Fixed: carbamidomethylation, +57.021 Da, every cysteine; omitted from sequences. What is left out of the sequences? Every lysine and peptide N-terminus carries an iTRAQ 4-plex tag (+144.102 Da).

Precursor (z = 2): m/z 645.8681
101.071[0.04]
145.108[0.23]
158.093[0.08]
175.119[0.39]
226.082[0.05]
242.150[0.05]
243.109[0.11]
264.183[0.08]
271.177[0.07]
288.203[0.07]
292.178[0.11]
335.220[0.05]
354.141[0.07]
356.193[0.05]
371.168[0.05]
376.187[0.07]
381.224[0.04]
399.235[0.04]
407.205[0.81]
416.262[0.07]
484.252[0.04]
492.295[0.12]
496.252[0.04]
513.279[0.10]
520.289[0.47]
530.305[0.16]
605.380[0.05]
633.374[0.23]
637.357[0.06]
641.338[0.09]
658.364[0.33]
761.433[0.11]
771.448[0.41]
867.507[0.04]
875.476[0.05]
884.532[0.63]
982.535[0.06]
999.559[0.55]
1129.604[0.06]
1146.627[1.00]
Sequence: FDLLQNQLR - 99%
Calculated monoisotopic mass: 1289.7214 Da
Matched intensity: 80%
Bonds covered: 8 of 8
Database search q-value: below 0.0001
Organism: Mus musculus
Matched peaks: y_1 175.119, y_2 288.203, y_3 416.262, y_4 530.305, y_5 658.364, y_6 771.448, y_7 884.532, y_8 999.559, b_1 292.178, b_2 407.205, b_3 520.289, b_4 633.374, b_5 761.433, b_6 875.476, y_1-NH3 158.093, y_2-NH3 271.177, y_3-NH3 399.235, y_4-NH3 513.279, y_5-NH3 641.338, y_7-NH3 867.507, y_8-NH3 982.535, a_1 264.183, a_3 492.295, a_4 605.380, p-NH3++ 637.357, int LQ 242.150, int QN 243.109, int LQN 356.193, int QNQ 371.168, int LQNQ 484.252, Q immonium 101.071, whole tag 145.108

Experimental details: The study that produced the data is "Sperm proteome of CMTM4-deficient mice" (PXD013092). Species sampled: Mus musculus. The sample: material: sperm; itraq mix: Cmtm4 knockout and wild type. Proteins were digested with trypsin. Acquisition instrument: Q Exactive.